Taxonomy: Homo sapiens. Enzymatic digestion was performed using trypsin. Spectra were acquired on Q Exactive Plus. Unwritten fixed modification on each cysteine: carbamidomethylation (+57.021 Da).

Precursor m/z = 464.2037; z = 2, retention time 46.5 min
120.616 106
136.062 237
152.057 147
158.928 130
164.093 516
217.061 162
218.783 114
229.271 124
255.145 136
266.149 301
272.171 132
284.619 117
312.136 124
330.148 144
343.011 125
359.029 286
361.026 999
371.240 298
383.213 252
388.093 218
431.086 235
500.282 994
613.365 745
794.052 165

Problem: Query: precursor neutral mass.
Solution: By the relation M = (m/z − 1.00728) × 2, M is 926.393 Da.

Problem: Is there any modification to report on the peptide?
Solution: Yes. Modification(s): phosphorylation on S1 and oxidation on M2.

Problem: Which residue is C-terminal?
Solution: Arginine, written R.

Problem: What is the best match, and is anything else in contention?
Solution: S[Phospho]M[Oxidation]LEVPR, confident

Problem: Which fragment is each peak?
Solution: {"217.061": "b2-H3PO4+", "255.145": "y2-NH3+", "272.171": "y2+", "330.148": "b3-H3PO4+", "371.240": "y3+", "500.282": "y4+", "613.365": "y5+"}

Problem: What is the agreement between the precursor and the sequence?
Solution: m/z calculated: 464.2039. Resulting error: -0.5 ppm.

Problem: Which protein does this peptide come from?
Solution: Alpha-protein kinase 3 (ALPK3, Q96L96), residues 1222 to 1228 (shared; other genes: 1).

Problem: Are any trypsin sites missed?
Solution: It has none.